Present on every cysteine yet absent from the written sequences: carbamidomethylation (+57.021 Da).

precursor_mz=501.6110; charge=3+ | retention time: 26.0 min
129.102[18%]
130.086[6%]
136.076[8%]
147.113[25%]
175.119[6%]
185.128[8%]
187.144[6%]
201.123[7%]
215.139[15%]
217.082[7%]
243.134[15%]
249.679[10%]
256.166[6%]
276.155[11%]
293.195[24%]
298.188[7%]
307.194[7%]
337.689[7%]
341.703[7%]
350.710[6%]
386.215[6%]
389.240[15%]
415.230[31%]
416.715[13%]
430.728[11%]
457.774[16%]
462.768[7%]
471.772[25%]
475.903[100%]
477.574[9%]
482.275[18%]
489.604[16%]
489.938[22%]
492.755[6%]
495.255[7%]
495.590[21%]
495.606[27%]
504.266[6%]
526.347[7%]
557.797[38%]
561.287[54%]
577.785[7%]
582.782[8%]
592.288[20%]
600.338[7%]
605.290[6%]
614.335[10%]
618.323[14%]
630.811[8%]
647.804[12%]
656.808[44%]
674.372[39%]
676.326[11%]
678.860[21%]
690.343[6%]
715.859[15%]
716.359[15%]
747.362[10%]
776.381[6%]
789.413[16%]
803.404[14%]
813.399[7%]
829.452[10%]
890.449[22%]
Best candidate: RKQLSSELGDLEK
ID confidence: 99%
Modified residues: none
Elemental formula: C63H111N19O23
Calculated mass: 1501.8100 Da
Matched intensity: 46%
Order taken from the database: R1-L4
Peak labels: y_1-H2O = 129.10, y_1-NH3 = 130.09, y_1 = 147.11, internal-LS = 201.12, internal-EL-CO = 215.14, internal-SE = 217.08, internal-EL = 243.13, y_2 = 276.16, b_5-H2O++ = 298.19, b_5++ = 307.19, y_6++ = 337.69, b_6-H2O++ = 341.70, b_6++ = 350.71, y_3 = 389.24, b_7++ = 415.23, b_8-H2O++ = 462.77, b_8++ = 471.77, prec-H2O+++ = 495.61, y_4 = 504.27, b_4 = 526.35, b_10++ = 557.80, y_5 = 561.29, b_11++ = 614.34, y_6 = 674.37, b_12++ = 678.86, b_7 = 829.45, y_8 = 890.45

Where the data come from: Recorded for this sample: run type: standard. Note that fragmentation was by HCD. Material: synthetic peptides.